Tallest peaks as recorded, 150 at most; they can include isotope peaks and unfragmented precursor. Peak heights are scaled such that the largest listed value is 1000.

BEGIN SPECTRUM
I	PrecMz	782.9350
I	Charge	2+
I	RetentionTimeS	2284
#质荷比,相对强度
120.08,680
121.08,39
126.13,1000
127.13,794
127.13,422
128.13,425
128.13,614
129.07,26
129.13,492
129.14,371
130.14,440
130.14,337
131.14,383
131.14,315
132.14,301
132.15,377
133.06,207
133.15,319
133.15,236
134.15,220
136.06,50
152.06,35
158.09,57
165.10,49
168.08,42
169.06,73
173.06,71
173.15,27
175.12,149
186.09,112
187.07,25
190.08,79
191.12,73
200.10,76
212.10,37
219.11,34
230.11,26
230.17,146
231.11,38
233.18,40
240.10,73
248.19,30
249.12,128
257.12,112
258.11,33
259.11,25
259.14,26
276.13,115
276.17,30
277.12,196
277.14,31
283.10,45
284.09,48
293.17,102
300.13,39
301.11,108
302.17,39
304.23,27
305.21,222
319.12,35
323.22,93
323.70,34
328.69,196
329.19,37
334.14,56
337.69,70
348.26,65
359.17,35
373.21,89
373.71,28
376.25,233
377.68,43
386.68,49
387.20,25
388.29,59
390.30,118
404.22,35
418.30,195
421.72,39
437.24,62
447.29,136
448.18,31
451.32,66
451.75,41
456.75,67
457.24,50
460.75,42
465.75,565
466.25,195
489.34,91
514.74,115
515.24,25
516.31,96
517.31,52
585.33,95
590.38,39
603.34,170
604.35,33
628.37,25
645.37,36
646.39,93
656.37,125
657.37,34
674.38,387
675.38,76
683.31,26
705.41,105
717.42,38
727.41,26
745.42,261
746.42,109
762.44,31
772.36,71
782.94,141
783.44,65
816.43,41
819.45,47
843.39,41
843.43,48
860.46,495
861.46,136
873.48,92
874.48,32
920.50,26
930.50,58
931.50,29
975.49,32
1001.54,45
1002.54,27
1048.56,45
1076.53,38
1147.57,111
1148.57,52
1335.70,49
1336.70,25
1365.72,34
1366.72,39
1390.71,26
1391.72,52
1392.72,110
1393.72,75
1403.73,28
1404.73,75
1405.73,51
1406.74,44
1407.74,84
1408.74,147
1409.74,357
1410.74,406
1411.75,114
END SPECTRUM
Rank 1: [+304.2071]-LATDNTQLQTR
Certainty: 0.99
Elemental formula: C59[13C]7H114N18[15N]2O23 | Calculated monoisotopic mass: 1563.8541 Da | Precursor mass error: +0.8 ppm | Intensity explained: 50% | Bonds covered: 10 of 10 | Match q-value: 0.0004 | Protein: Nuclear mitotic apparatus protein 1 (Numa1, E9Q7G0) | Organism: Mus musculus | Measured neutral mass: 1563.855 Da | Order taken from the database: none
Identified fragments: 126.13 = tag reporter; 127.13 = tag reporter; 127.13 = tag reporter; 128.13 = tag reporter; 128.13 = tag reporter; 129.13 = tag reporter; 129.14 = tag reporter; 130.14 = tag reporter; 130.14 = tag reporter; 131.14 = tag reporter; 131.14 = tag reporter; 132.14 = tag reporter; 132.15 = tag reporter; 133.15 = tag reporter; 133.15 = tag reporter; 134.15 = tag reporter; 158.09 = y1-NH3; 175.12 = y1; 259.14 = y2-NH3; 276.17 = y2; 305.21 = whole tag; 387.20 = y3-NH3; 390.30 = a1; 404.22 = y3; 418.30 = b1; 489.34 = b2; 590.38 = b3; 645.37 = y5; 705.41 = b4; 782.94 = prec²⁺; 783.44 = prec²⁺ isotope; 819.45 = b5; 843.43 = y7-NH3; 860.46 = y7; 861.46 = y7 isotope; 920.50 = b6; 975.49 = y8; 1048.56 = b7; 1076.53 = y9; 1147.57 = y10; 1148.57 = y10 isotope

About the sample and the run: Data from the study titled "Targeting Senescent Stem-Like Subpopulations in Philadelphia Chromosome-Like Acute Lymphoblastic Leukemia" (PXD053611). Species: Mus musculus. The sample: run type: fraction series; material: leukemia cells from xenograft; health: CRLF2-rearranged Ph-like B-cell acute lymphoblastic leukemia; treatment: ruxolitinib in vivo; extract: TiO2 phosphopeptide enrichment; mixed channels: ruxolitinib 0, 3, 7, 28, 56 days in two xenograft models; fraction: 19. Enzyme: trypsin. Acquisition: HCD on Q Exactive HF.